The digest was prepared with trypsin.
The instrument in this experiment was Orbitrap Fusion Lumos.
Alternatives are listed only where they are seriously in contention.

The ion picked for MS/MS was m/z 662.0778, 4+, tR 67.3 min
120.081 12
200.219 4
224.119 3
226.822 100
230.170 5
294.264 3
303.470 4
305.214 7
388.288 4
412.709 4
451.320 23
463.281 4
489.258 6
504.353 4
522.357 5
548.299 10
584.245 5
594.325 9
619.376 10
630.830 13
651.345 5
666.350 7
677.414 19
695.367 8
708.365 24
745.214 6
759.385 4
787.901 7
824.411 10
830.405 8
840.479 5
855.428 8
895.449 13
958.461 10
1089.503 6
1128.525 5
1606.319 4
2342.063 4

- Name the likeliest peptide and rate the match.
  {"[+304.2071]-TGMGGFSEGWAPGEHYPEK[+304.2071]": "confident, 99%"}

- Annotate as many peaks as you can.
  imm. F 120.081; intact tag 305.214; y1 451.320; b2 463.281; internal PGEHY 584.245; b3 594.325; y8++ 630.830; b4 651.345; y9++ 666.350; y3 677.414; b5 708.365; y10++ 759.385; y11++ 787.901; y4 840.479; b6 855.428; b9 1128.525
Probable co-eluting peptide: [+304.2071]-ENFEAMQGFHAGWR, charge 3, m/z 661.99; its peaks: y4 489.258; b2 548.299; b3 695.367; b4 824.411; y7 830.405; b5 895.449; y8 958.461; y9 1089.503